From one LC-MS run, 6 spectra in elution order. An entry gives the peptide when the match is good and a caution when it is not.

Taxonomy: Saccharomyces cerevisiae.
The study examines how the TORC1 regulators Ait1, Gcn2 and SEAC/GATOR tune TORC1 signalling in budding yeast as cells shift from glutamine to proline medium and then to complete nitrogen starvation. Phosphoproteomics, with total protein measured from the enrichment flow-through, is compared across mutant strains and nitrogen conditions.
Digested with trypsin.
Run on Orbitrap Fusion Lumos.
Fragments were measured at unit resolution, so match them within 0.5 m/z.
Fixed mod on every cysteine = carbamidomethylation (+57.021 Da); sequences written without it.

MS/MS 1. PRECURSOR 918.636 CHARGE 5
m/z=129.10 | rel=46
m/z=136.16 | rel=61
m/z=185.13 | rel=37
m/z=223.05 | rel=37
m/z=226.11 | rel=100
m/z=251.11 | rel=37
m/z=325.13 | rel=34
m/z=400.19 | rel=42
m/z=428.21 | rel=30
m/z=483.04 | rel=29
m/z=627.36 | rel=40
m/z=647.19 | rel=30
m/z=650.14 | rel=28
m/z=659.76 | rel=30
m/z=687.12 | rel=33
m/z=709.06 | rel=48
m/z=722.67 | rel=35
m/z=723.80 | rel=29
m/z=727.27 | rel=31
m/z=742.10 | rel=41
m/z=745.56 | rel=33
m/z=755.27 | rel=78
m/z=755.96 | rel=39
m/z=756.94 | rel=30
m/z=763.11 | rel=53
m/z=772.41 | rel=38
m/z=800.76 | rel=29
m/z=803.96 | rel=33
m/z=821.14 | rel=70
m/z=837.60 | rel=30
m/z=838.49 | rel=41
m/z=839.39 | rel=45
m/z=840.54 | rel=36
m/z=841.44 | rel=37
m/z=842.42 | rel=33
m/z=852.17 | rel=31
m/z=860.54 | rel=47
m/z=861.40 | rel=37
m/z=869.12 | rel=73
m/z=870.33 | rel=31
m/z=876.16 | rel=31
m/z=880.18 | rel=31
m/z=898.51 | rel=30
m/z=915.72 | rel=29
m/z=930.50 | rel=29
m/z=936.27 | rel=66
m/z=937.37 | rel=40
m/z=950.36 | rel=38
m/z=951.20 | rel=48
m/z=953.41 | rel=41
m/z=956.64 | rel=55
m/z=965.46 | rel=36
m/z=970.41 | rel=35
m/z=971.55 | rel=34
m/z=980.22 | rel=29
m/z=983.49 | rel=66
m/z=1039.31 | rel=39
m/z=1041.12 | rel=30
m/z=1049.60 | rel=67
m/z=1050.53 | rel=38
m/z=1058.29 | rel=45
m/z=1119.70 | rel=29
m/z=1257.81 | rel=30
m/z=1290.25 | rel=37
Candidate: no confident match

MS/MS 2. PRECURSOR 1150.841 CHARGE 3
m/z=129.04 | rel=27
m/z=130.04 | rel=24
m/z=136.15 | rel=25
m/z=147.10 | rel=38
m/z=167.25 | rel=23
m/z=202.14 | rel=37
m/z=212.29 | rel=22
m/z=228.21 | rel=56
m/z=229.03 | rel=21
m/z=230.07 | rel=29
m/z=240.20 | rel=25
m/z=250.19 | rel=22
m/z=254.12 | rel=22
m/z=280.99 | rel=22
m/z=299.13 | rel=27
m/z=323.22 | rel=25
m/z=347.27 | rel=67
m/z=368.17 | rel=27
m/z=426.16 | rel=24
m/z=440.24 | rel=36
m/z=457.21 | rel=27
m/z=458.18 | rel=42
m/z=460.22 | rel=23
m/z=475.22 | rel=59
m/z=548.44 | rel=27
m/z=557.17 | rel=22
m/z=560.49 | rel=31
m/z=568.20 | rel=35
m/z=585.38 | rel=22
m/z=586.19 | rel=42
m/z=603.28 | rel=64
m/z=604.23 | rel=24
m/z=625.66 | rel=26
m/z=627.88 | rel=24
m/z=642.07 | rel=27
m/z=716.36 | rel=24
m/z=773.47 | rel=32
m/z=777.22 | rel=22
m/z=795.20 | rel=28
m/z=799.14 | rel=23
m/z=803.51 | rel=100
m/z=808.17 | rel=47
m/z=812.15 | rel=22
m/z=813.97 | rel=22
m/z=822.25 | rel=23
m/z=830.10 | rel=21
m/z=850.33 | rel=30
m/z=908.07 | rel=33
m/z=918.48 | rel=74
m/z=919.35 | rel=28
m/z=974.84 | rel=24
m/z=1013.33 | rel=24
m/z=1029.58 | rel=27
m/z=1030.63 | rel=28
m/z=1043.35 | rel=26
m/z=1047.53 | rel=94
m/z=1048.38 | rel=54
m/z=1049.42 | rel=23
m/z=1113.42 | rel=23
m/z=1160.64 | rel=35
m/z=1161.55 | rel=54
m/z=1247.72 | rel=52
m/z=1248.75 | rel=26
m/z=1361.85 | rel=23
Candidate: INNSGSNNNDNSNYTQS[+79.9663]PSNSLEDSIQQTVK selected as M+1 - 60%; else INNS[+79.9663]GSNNNDNSNYTQSPSNSLEDSIQQTVK selected as M+1 - 10%; else INNSGS[+79.9663]NNNDNSNYTQSPSNSLEDSIQQTVK selected as M+1 - 10%; else INNSGSNNNDNSNYT[+79.9663]QSPSNSLEDSIQQTVK selected as M+1 - 10%
Taxon: Saccharomyces cerevisiae
Interpreted peaks, assuming the first:
m/z=129.04 | rel=27 | id=y1-18
m/z=130.04 | rel=24 | id=?
m/z=136.15 | rel=25 | id=imm Y
m/z=147.10 | rel=38 | id=y1
m/z=167.25 | rel=23 | id=?
m/z=202.14 | rel=37 | id=?
m/z=212.29 | rel=22 | id=?
m/z=228.21 | rel=56 | id=b2 or y2-18
m/z=229.03 | rel=21 | id=?
m/z=230.07 | rel=29 | id=?
m/z=240.20 | rel=25 | id=?
m/z=250.19 | rel=22 | id=?
m/z=254.12 | rel=22 | id=?
m/z=280.99 | rel=22 | id=?
m/z=299.13 | rel=27 | id=?
m/z=323.22 | rel=25 | id=?
m/z=347.27 | rel=67 | id=y3
m/z=368.17 | rel=27 | id=?
m/z=426.16 | rel=24 | id=?
m/z=440.24 | rel=36 | id=?
m/z=457.21 | rel=27 | id=y4-18
m/z=458.18 | rel=42 | id=?
m/z=460.22 | rel=23 | id=?
m/z=475.22 | rel=59 | id=y4
m/z=548.44 | rel=27 | id=?
m/z=557.17 | rel=22 | id=?
m/z=560.49 | rel=31 | id=?
m/z=568.20 | rel=35 | id=?
m/z=585.38 | rel=22 | id=y5-18
m/z=586.19 | rel=42 | id=?
m/z=603.28 | rel=64 | id=y5
m/z=604.23 | rel=24 | id=y5 isotope
m/z=625.66 | rel=26 | id=?
m/z=627.88 | rel=24 | id=?
m/z=642.07 | rel=27 | id=?
m/z=716.36 | rel=24 | id=y6
m/z=773.47 | rel=32 | id=y14^2+
m/z=777.22 | rel=22 | id=?
m/z=795.20 | rel=28 | id=?
m/z=799.14 | rel=23 | id=?
m/z=803.51 | rel=100 | id=y7
m/z=808.17 | rel=47 | id=y15-98^2+
m/z=812.15 | rel=22 | id=?
m/z=813.97 | rel=22 | id=?
m/z=822.25 | rel=23 | id=?
m/z=830.10 | rel=21 | id=?
m/z=850.33 | rel=30 | id=?
m/z=908.07 | rel=33 | id=?
m/z=918.48 | rel=74 | id=y8
m/z=919.35 | rel=28 | id=y8 isotope
m/z=974.84 | rel=24 | id=?
m/z=1013.33 | rel=24 | id=b10-17
m/z=1029.58 | rel=27 | id=y9-18
m/z=1030.63 | rel=28 | id=?
m/z=1043.35 | rel=26 | id=?
m/z=1047.53 | rel=94 | id=y9
m/z=1048.38 | rel=54 | id=y9 isotope
m/z=1049.42 | rel=23 | id=?
m/z=1113.42 | rel=23 | id=?
m/z=1160.64 | rel=35 | id=y10
m/z=1161.55 | rel=54 | id=y21-98^2+
m/z=1247.72 | rel=52 | id=y11
m/z=1248.75 | rel=26 | id=y11 isotope
m/z=1361.85 | rel=23 | id=?

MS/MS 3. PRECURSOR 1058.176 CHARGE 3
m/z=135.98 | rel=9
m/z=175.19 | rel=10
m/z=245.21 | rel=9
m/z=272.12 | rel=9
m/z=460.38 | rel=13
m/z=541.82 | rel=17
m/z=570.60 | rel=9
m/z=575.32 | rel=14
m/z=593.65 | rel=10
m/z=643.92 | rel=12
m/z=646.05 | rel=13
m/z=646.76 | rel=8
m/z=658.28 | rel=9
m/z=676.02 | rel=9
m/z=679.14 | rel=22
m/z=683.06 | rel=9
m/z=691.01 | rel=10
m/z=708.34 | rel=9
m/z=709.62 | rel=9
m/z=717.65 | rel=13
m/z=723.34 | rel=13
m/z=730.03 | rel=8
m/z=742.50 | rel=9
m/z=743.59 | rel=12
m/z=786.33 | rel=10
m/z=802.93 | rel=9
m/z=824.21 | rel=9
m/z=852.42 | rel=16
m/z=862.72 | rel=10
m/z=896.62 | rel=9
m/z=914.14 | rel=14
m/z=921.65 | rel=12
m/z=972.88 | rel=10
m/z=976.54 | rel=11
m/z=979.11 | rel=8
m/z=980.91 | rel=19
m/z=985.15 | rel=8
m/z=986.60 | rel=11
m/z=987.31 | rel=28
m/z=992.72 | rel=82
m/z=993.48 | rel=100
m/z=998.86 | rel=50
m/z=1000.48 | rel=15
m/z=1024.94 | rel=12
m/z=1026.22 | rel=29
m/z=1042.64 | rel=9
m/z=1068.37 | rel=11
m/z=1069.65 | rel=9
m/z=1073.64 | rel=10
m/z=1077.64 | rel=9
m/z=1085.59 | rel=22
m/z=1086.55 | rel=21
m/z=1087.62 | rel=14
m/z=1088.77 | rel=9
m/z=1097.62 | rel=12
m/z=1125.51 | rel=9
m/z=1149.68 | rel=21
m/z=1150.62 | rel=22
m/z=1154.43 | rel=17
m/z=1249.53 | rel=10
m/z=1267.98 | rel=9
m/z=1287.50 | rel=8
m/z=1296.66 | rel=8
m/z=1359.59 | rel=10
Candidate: SRTDTVANPSRTES[+79.9663]IGS[+79.9663]LNENVAGAIVPR selected as M+1 - 40%; else another sequence or form - 60%
Interpreted peaks:
m/z=135.98 | rel=9 | id=?
m/z=175.19 | rel=10 | id=y1
m/z=245.21 | rel=9 | id=?
m/z=272.12 | rel=9 | id=y2
m/z=460.38 | rel=13 | id=b4
m/z=541.82 | rel=17 | id=?
m/z=570.60 | rel=9 | id=y11^2+
m/z=575.32 | rel=14 | id=?
m/z=593.65 | rel=10 | id=b11^2+
m/z=643.92 | rel=12 | id=b12^2+
m/z=646.05 | rel=13 | id=?
m/z=646.76 | rel=8 | id=?
m/z=658.28 | rel=9 | id=?
m/z=676.02 | rel=9 | id=?
m/z=679.14 | rel=22 | id=?
m/z=683.06 | rel=9 | id=?
m/z=691.01 | rel=10 | id=?
m/z=708.34 | rel=9 | id=b13^2+
m/z=709.62 | rel=9 | id=?
m/z=717.65 | rel=13 | id=?
m/z=723.34 | rel=13 | id=?
m/z=730.03 | rel=8 | id=?
m/z=742.50 | rel=9 | id=?
m/z=743.59 | rel=12 | id=?
m/z=786.33 | rel=10 | id=?
m/z=802.93 | rel=9 | id=?
m/z=824.21 | rel=9 | id=?
m/z=852.42 | rel=16 | id=?
m/z=862.72 | rel=10 | id=?
m/z=896.62 | rel=9 | id=y9
m/z=914.14 | rel=14 | id=?
m/z=921.65 | rel=12 | id=?
m/z=972.88 | rel=10 | id=?
m/z=976.54 | rel=11 | id=?
m/z=979.11 | rel=8 | id=?
m/z=980.91 | rel=19 | id=?
m/z=985.15 | rel=8 | id=?
m/z=986.60 | rel=11 | id=?
m/z=987.31 | rel=28 | id=?
m/z=992.72 | rel=82 | id=?
m/z=993.48 | rel=100 | id=y18^2+
m/z=998.86 | rel=50 | id=?
m/z=1000.48 | rel=15 | id=?
m/z=1024.94 | rel=12 | id=b19-98^2+
m/z=1026.22 | rel=29 | id=?
m/z=1042.64 | rel=9 | id=?
m/z=1068.37 | rel=11 | id=?
m/z=1069.65 | rel=9 | id=?
m/z=1073.64 | rel=10 | id=?
m/z=1077.64 | rel=9 | id=?
m/z=1085.59 | rel=22 | id=?
m/z=1086.55 | rel=21 | id=?
m/z=1087.62 | rel=14 | id=?
m/z=1088.77 | rel=9 | id=?
m/z=1097.62 | rel=12 | id=?
m/z=1125.51 | rel=9 | id=?
m/z=1149.68 | rel=21 | id=?
m/z=1150.62 | rel=22 | id=?
m/z=1154.43 | rel=17 | id=?
m/z=1249.53 | rel=10 | id=?
m/z=1267.98 | rel=9 | id=?
m/z=1287.50 | rel=8 | id=?
m/z=1296.66 | rel=8 | id=?
m/z=1359.59 | rel=10 | id=?

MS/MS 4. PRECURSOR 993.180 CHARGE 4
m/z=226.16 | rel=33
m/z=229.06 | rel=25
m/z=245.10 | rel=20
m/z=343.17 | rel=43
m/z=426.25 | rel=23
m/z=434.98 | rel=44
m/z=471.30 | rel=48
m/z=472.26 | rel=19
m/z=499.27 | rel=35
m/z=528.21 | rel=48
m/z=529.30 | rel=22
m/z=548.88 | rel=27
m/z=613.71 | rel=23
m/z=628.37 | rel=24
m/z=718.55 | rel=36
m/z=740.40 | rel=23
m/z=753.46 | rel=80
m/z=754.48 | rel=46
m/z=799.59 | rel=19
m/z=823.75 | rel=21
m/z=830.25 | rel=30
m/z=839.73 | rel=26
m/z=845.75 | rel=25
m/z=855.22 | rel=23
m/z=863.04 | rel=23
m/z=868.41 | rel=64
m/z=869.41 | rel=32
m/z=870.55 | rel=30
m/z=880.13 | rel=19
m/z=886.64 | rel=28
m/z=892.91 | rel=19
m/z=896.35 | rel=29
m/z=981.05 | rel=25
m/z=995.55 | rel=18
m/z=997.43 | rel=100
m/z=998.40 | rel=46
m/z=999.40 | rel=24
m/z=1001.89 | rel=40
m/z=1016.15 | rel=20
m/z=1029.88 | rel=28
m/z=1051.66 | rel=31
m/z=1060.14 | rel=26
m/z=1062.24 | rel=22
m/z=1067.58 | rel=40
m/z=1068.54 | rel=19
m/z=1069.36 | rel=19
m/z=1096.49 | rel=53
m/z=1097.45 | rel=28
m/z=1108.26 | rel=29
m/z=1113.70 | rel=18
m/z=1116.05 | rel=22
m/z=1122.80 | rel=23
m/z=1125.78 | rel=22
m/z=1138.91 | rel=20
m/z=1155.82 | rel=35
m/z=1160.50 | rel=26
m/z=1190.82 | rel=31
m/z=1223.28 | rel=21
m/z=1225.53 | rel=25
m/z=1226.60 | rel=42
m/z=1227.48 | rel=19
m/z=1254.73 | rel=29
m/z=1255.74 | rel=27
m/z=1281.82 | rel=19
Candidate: RADQGPQDEVEATQMNDLTS[+79.9663]AIS[+79.9663]PSS[+79.9663]RQAQELEK - 15%; else RADQGPQDEVEAT[+79.9663]QMNDLTSAIS[+79.9663]PSS[+79.9663]RQAQELEK - 10%; else RADQGPQDEVEATQMNDLTS[+79.9663]AIS[+79.9663]PS[+79.9663]SRQAQELEK - 10%; else RADQGPQDEVEAT[+79.9663]QMNDLTS[+79.9663]AIS[+79.9663]PSSRQAQELEK - 10%; else another sequence or form - 55%
Interpreted peaks, assuming the first:
m/z=226.16 | rel=33 | id=?
m/z=229.06 | rel=25 | id=?
m/z=245.10 | rel=20 | id=?
m/z=343.17 | rel=43 | id=b3
m/z=426.25 | rel=23 | id=?
m/z=434.98 | rel=44 | id=b8^2+
m/z=471.30 | rel=48 | id=b4
m/z=472.26 | rel=19 | id=b4 isotope
m/z=499.27 | rel=35 | id=b9^2+
m/z=528.21 | rel=48 | id=b5
m/z=529.30 | rel=22 | id=b5 isotope
m/z=548.88 | rel=27 | id=b10^2+
m/z=613.71 | rel=23 | id=?
m/z=628.37 | rel=24 | id=y5-18 or y10^2+
m/z=718.55 | rel=36 | id=?
m/z=740.40 | rel=23 | id=?
m/z=753.46 | rel=80 | id=b7
m/z=754.48 | rel=46 | id=b7 isotope
m/z=799.59 | rel=19 | id=?
m/z=823.75 | rel=21 | id=?
m/z=830.25 | rel=30 | id=?
m/z=839.73 | rel=26 | id=?
m/z=845.75 | rel=25 | id=?
m/z=855.22 | rel=23 | id=?
m/z=863.04 | rel=23 | id=?
m/z=868.41 | rel=64 | id=b8
m/z=869.41 | rel=32 | id=b8 isotope
m/z=870.55 | rel=30 | id=?
m/z=880.13 | rel=19 | id=?
m/z=886.64 | rel=28 | id=?
m/z=892.91 | rel=19 | id=?
m/z=896.35 | rel=29 | id=?
m/z=981.05 | rel=25 | id=?
m/z=995.55 | rel=18 | id=?
m/z=997.43 | rel=100 | id=b9
m/z=998.40 | rel=46 | id=b9 isotope
m/z=999.40 | rel=24 | id=?
m/z=1001.89 | rel=40 | id=?
m/z=1016.15 | rel=20 | id=?
m/z=1029.88 | rel=28 | id=?
m/z=1051.66 | rel=31 | id=y18-98^2+
m/z=1060.14 | rel=26 | id=?
m/z=1062.24 | rel=22 | id=?
m/z=1067.58 | rel=40 | id=?
m/z=1068.54 | rel=19 | id=?
m/z=1069.36 | rel=19 | id=?
m/z=1096.49 | rel=53 | id=b10
m/z=1097.45 | rel=28 | id=b10 isotope
m/z=1108.26 | rel=29 | id=?
m/z=1113.70 | rel=18 | id=?
m/z=1116.05 | rel=22 | id=y28^3+
m/z=1122.80 | rel=23 | id=?
m/z=1125.78 | rel=22 | id=?
m/z=1138.91 | rel=20 | id=?
m/z=1155.82 | rel=35 | id=?
m/z=1160.50 | rel=26 | id=b21-18^2+
m/z=1190.82 | rel=31 | id=?
m/z=1223.28 | rel=21 | id=y20^2+
m/z=1225.53 | rel=25 | id=b11
m/z=1226.60 | rel=42 | id=?
m/z=1227.48 | rel=19 | id=?
m/z=1254.73 | rel=29 | id=y11-98
m/z=1255.74 | rel=27 | id=y11-98 isotope
m/z=1281.82 | rel=19 | id=?

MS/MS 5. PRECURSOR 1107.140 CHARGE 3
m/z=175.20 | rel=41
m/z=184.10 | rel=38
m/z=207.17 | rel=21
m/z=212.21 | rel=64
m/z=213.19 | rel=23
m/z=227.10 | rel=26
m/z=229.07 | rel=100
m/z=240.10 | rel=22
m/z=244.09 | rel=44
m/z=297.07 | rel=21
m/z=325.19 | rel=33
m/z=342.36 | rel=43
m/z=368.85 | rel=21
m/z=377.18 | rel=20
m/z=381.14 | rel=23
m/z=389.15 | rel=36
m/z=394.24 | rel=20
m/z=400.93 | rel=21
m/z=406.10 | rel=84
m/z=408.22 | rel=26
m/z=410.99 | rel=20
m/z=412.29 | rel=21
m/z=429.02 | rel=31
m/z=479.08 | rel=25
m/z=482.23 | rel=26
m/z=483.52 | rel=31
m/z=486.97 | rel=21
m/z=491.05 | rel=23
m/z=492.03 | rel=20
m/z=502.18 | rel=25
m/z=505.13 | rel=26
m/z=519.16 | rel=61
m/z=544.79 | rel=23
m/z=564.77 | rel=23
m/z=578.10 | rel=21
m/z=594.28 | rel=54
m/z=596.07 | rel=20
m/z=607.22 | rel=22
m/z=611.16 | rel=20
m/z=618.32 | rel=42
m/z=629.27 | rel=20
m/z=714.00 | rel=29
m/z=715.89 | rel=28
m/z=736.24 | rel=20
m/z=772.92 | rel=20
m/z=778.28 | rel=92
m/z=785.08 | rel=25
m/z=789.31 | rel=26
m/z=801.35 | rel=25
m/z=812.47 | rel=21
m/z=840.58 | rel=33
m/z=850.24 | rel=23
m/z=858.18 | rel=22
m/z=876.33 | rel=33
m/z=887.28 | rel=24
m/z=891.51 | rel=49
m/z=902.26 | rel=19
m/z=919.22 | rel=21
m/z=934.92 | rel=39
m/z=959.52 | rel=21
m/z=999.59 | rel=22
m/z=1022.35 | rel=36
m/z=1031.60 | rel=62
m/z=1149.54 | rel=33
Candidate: NNLSAEPNLTTSSADDT[+79.9663]DEENELCVICAR selected as M+1 - 25%; else NNLSAEPNLTTS[+79.9663]SADDTDEENELCVICAR selected as M+1 - 20%; else NNLSAEPNLTTSS[+79.9663]ADDTDEENELCVICAR selected as M+1 - 15%; else NNLSAEPNLT[+79.9663]TSSADDTDEENELCVICAR selected as M+1 - 15%; else another sequence or form - 25%
Interpreted peaks, assuming the first:
m/z=175.20 | rel=41 | id=y1
m/z=184.10 | rel=38 | id=?
m/z=207.17 | rel=21 | id=?
m/z=212.21 | rel=64 | id=?
m/z=213.19 | rel=23 | id=?
m/z=227.10 | rel=26 | id=?
m/z=229.07 | rel=100 | id=b2
m/z=240.10 | rel=22 | id=?
m/z=244.09 | rel=44 | id=?
m/z=297.07 | rel=21 | id=?
m/z=325.19 | rel=33 | id=?
m/z=342.36 | rel=43 | id=b3
m/z=368.85 | rel=21 | id=?
m/z=377.18 | rel=20 | id=?
m/z=381.14 | rel=23 | id=?
m/z=389.15 | rel=36 | id=?
m/z=394.24 | rel=20 | id=?
m/z=400.93 | rel=21 | id=?
m/z=406.10 | rel=84 | id=y3
m/z=408.22 | rel=26 | id=?
m/z=410.99 | rel=20 | id=?
m/z=412.29 | rel=21 | id=?
m/z=429.02 | rel=31 | id=b4
m/z=479.08 | rel=25 | id=?
m/z=482.23 | rel=26 | id=b5-18
m/z=483.52 | rel=31 | id=?
m/z=486.97 | rel=21 | id=?
m/z=491.05 | rel=23 | id=?
m/z=492.03 | rel=20 | id=?
m/z=502.18 | rel=25 | id=y4-17
m/z=505.13 | rel=26 | id=?
m/z=519.16 | rel=61 | id=y4
m/z=544.79 | rel=23 | id=?
m/z=564.77 | rel=23 | id=?
m/z=578.10 | rel=21 | id=?
m/z=594.28 | rel=54 | id=?
m/z=596.07 | rel=20 | id=?
m/z=607.22 | rel=22 | id=?
m/z=611.16 | rel=20 | id=b6-18
m/z=618.32 | rel=42 | id=y5
m/z=629.27 | rel=20 | id=b6
m/z=714.00 | rel=29 | id=?
m/z=715.89 | rel=28 | id=?
m/z=736.24 | rel=20 | id=?
m/z=772.92 | rel=20 | id=?
m/z=778.28 | rel=92 | id=y6
m/z=785.08 | rel=25 | id=?
m/z=789.31 | rel=26 | id=?
m/z=801.35 | rel=25 | id=?
m/z=812.47 | rel=21 | id=?
m/z=840.58 | rel=33 | id=b8
m/z=850.24 | rel=23 | id=?
m/z=858.18 | rel=22 | id=?
m/z=876.33 | rel=33 | id=?
m/z=887.28 | rel=24 | id=?
m/z=891.51 | rel=49 | id=y7
m/z=902.26 | rel=19 | id=y14^2+
m/z=919.22 | rel=21 | id=?
m/z=934.92 | rel=39 | id=?
m/z=959.52 | rel=21 | id=?
m/z=999.59 | rel=22 | id=?
m/z=1022.35 | rel=36 | id=?
m/z=1031.60 | rel=62 | id=?
m/z=1149.54 | rel=33 | id=?

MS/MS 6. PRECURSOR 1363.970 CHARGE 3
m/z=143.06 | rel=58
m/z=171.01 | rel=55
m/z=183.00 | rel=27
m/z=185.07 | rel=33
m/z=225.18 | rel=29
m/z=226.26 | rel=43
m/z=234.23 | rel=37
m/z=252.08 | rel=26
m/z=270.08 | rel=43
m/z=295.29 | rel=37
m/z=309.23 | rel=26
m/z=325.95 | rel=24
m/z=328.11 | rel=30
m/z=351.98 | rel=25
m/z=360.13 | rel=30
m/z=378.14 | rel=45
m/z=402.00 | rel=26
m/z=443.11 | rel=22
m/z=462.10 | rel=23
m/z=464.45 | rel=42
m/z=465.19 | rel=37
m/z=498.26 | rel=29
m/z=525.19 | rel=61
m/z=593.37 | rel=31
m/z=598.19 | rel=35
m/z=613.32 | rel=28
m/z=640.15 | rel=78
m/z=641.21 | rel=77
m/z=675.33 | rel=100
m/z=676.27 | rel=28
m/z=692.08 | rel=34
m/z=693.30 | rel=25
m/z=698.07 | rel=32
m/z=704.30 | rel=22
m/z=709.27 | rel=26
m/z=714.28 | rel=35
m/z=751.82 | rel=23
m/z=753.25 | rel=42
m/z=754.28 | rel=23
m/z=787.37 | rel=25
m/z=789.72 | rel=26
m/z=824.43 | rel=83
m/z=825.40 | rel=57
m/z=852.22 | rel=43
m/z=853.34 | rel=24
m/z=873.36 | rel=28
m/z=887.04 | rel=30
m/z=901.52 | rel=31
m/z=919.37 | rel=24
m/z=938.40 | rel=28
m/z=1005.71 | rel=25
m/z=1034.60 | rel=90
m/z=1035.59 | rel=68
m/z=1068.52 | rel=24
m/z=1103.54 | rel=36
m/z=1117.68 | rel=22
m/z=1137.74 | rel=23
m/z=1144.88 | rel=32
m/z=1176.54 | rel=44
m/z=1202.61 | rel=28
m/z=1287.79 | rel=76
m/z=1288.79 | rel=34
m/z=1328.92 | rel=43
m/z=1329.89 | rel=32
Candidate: AVVIDDPPLRQT[+79.9663]PEPFDEQSAYNPQS[+79.9663]PIAIDFGSSK selected as M+1 - 65%; else AVVIDDPPLRQTPEPFDEQS[+79.9663]AYNPQS[+79.9663]PIAIDFGSSK selected as M+1 - 15%; else AVVIDDPPLRQTPEPFDEQSAY[+79.9663]NPQS[+79.9663]PIAIDFGSSK selected as M+1 - 5%; else another sequence or form - 15%
Taxon: Saccharomyces cerevisiae
Interpreted peaks, assuming the first:
m/z=143.06 | rel=58 | id=a2
m/z=171.01 | rel=55 | id=b2
m/z=183.00 | rel=27 | id=?
m/z=185.07 | rel=33 | id=?
m/z=225.18 | rel=29 | id=?
m/z=226.26 | rel=43 | id=?
m/z=234.23 | rel=37 | id=y2
m/z=252.08 | rel=26 | id=b3-18
m/z=270.08 | rel=43 | id=b3
m/z=295.29 | rel=37 | id=?
m/z=309.23 | rel=26 | id=?
m/z=325.95 | rel=24 | id=?
m/z=328.11 | rel=30 | id=?
m/z=351.98 | rel=25 | id=?
m/z=360.13 | rel=30 | id=y4-18
m/z=378.14 | rel=45 | id=y4
m/z=402.00 | rel=26 | id=?
m/z=443.11 | rel=22 | id=?
m/z=462.10 | rel=23 | id=?
m/z=464.45 | rel=42 | id=?
m/z=465.19 | rel=37 | id=?
m/z=498.26 | rel=29 | id=b5
m/z=525.19 | rel=61 | id=y5
m/z=593.37 | rel=31 | id=?
m/z=598.19 | rel=35 | id=?
m/z=613.32 | rel=28 | id=b6
m/z=640.15 | rel=78 | id=y6
m/z=641.21 | rel=77 | id=?
m/z=675.33 | rel=100 | id=?
m/z=676.27 | rel=28 | id=?
m/z=692.08 | rel=34 | id=?
m/z=693.30 | rel=25 | id=?
m/z=698.07 | rel=32 | id=?
m/z=704.30 | rel=22 | id=?
m/z=709.27 | rel=26 | id=?
m/z=714.28 | rel=35 | id=?
m/z=751.82 | rel=23 | id=?
m/z=753.25 | rel=42 | id=y7
m/z=754.28 | rel=23 | id=y7 isotope
m/z=787.37 | rel=25 | id=?
m/z=789.72 | rel=26 | id=?
m/z=824.43 | rel=83 | id=y8
m/z=825.40 | rel=57 | id=y8 isotope
m/z=852.22 | rel=43 | id=?
m/z=853.34 | rel=24 | id=?
m/z=873.36 | rel=28 | id=?
m/z=887.04 | rel=30 | id=?
m/z=901.52 | rel=31 | id=?
m/z=919.37 | rel=24 | id=y9-18 or b16-18^2+
m/z=938.40 | rel=28 | id=?
m/z=1005.71 | rel=25 | id=?
m/z=1034.60 | rel=90 | id=y10
m/z=1035.59 | rel=68 | id=y10 isotope
m/z=1068.52 | rel=24 | id=y20-98^2+
m/z=1103.54 | rel=36 | id=y11-98
m/z=1117.68 | rel=22 | id=y20^2+
m/z=1137.74 | rel=23 | id=?
m/z=1144.88 | rel=32 | id=b21-98^2+
m/z=1176.54 | rel=44 | id=?
m/z=1202.61 | rel=28 | id=?
m/z=1287.79 | rel=76 | id=?
m/z=1288.79 | rel=34 | id=?
m/z=1328.92 | rel=43 | id=?
m/z=1329.89 | rel=32 | id=?